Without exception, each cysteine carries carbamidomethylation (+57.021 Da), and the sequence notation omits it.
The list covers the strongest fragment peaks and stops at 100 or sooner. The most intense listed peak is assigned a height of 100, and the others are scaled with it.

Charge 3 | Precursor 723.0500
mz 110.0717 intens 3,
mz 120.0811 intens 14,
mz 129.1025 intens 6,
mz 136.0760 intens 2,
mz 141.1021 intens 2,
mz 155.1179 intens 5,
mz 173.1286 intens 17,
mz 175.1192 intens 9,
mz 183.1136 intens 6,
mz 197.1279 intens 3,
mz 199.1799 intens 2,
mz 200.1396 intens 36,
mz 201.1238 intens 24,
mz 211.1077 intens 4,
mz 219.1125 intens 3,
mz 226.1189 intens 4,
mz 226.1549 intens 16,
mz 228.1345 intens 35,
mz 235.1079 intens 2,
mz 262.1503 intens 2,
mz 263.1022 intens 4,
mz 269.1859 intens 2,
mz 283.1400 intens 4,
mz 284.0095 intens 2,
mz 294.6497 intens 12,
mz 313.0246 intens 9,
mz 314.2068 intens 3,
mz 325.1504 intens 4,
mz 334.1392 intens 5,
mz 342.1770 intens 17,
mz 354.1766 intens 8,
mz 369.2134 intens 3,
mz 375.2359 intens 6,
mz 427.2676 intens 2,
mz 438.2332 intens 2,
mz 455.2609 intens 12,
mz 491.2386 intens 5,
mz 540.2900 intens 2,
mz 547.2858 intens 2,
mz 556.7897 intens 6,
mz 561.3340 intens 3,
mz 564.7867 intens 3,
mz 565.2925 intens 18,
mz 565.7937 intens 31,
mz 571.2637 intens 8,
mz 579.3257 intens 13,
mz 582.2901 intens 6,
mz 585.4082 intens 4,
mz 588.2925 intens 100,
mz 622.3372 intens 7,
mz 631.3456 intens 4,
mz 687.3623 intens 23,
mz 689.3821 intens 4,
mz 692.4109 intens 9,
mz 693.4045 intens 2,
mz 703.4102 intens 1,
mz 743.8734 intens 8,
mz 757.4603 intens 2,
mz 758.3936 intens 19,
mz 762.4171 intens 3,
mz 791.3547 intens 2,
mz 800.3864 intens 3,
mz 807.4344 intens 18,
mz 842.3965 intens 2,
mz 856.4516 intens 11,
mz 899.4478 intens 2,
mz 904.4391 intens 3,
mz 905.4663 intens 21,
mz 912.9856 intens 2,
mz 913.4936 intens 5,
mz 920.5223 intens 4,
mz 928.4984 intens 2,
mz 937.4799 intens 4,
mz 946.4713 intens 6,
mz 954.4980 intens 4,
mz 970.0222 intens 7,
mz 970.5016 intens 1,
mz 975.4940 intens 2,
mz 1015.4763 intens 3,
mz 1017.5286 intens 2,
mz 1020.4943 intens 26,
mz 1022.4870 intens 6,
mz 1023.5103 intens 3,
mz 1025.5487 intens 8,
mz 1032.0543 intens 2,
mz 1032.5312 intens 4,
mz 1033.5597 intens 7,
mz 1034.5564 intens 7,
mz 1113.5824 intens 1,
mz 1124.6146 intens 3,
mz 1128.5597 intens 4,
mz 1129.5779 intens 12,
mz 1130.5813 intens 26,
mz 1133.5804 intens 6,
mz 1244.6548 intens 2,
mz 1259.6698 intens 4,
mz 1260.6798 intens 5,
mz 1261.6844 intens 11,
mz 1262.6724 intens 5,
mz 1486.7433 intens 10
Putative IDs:
* NLNLPKPQQIDFAVPANMR as its M+1 isotope	possible
* NLN(+0.98)LPKPQQIDFAVPANMR	unlikely
* NLNLPKPQQ(+0.98)IDFAVPANMR	unlikely
* NLNLPKPQ(+0.98)QIDFAVPANMR	unlikely
Protein's organism: Homo sapiens
Neutral mass: 2166.128 Da (M+1 peak)
Explained peaks (top candidate): 120.0811 is imm(F) | 175.1192 is y1 | 197.1279 is VP internal | 200.1396 is a2 | 211.1077 is b2-NH3 | 219.1125 is FA internal | 226.1189 is PQ internal | 226.1549 is PK internal | 228.1345 is b2 | 235.1079 is DF-CO internal | 263.1022 is DF internal | 283.1400 is PAN internal | 294.6497 is y5^2+ | 325.1504 is b3-NH3 | 334.1392 is DFA internal | 342.1770 is b3 | 354.1766 is PQQ internal | 427.2676 is a4 | 438.2332 is b4-NH3 | 455.2609 is b4 | 491.2386 is y4 | 571.2637 is y5-NH3 | 579.3257 is PKPQQ internal | 582.2901 is PQQID internal | 588.2925 is y5 | 622.3372 is b11-H2O^2+ | 631.3456 is b11^2+ | 687.3623 is y6 | 692.4109 is PKPQQI internal | 743.8734 is y13^2+ | 758.3936 is y7 | 856.4516 is y15^2+ | 905.4663 is y8 | 912.9856 is y16^2+ | 913.4936 is y16^2+ iso1 | 970.0222 is y17^2+ | 1020.4943 is y9 | 1133.5804 is y10 | 1244.6548 is b11-NH3 | 1261.6844 is b11 | 1486.7433 is y13

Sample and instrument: Origin (species): Homo sapiens. Fragmented by HCD.